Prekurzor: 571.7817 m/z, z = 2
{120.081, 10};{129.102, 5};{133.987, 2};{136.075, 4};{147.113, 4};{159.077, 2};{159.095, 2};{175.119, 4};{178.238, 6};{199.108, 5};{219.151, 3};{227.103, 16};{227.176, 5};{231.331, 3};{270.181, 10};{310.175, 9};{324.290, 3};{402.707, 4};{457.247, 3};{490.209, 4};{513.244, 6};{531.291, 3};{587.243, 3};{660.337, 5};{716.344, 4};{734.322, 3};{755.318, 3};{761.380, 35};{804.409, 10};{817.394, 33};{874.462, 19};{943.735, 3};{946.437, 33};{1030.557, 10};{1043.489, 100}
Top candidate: VPETC(cam)VFYK - very strong
Modified residues: carbamidomethylation on C5
Elemental formula: C53H79N11O15S
Calculated mass: 1141.5478 Da
Precursor mass error: +0.9 ppm
Peak labels:
120.081	F immonium
129.102	y1-H2O
136.075	Y immonium
147.113	y1
199.108	PE-CO internal
227.103	PE internal
310.175	y2
457.247	y3
513.244	y8-H2O++
587.243	b5
716.344	y5
734.322	PETC(cam)VF internal
817.394	y6
946.437	y7
1043.489	y8

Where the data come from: The study's record names Spodoptera frugiperda and Trichoplusia ni. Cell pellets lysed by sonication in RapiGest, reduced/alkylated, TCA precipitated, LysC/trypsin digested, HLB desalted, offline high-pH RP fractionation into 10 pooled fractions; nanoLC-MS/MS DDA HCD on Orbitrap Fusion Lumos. Recorded for this sample: strain: High Five; material: cells; extract: tryptic peptides, high pH reversed-phase prefractionated; method: MaxQuant Andromeda peak list, HCD FTMS. Digestion was done with trypsin. Charge deconvolution was applied to those fragments whose charge was readable.